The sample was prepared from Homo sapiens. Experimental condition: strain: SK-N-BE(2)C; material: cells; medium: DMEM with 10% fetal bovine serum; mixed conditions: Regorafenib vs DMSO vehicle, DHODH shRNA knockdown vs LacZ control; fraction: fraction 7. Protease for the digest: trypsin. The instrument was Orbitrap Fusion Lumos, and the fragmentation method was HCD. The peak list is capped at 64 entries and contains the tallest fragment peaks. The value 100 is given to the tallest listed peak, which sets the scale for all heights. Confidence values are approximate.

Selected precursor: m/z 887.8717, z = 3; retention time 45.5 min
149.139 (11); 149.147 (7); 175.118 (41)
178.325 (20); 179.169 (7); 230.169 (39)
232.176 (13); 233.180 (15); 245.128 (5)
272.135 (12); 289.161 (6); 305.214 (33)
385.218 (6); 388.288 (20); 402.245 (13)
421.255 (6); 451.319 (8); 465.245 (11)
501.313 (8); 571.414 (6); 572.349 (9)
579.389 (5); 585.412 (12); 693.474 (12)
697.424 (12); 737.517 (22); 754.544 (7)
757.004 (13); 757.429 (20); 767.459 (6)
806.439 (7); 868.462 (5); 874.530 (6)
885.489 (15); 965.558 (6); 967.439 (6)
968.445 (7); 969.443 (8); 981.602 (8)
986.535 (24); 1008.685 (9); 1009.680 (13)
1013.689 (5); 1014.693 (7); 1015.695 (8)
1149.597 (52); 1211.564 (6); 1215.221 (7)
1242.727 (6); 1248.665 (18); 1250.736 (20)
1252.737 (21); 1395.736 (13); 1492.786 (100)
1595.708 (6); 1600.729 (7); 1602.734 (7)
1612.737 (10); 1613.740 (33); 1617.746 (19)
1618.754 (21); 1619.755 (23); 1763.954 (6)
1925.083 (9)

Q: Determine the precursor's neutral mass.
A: From (m/z − 1.00728) × 3 we get 2660.593 Da.

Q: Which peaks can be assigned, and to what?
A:
175.118: y1
245.128: PF internal
272.135: y2-NH3
289.161: y2
305.214: cleaved tag
385.218: y3-NH3
402.245: y3
501.313: y4
572.349: y5
585.412: b2^2
737.517: b1
757.004: b5^2
757.429: y7
868.462: y8-NH3
885.489: y8
981.602: b9^2
986.535: y9
1149.597: y10
1248.665: y11
1395.736: y12
1492.786: y13
1925.083: y14

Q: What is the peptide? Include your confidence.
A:
#1 [TMTpro]-K[TMTpro]K[TMTpro]PFVYTQGQAVLNR [almost certain, 99%]

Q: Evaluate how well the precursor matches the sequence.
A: Taking 887.8722 as the calculated m/z, the error equals -0.6 ppm.

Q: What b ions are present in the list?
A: b1, b2, b5 and b9.

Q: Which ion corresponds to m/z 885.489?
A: Assignment for m/z 885.489: y8, i.e. the last 8 residues (QGQAVLNR), charge 1+.

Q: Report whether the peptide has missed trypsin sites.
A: 1 skipped, after K1.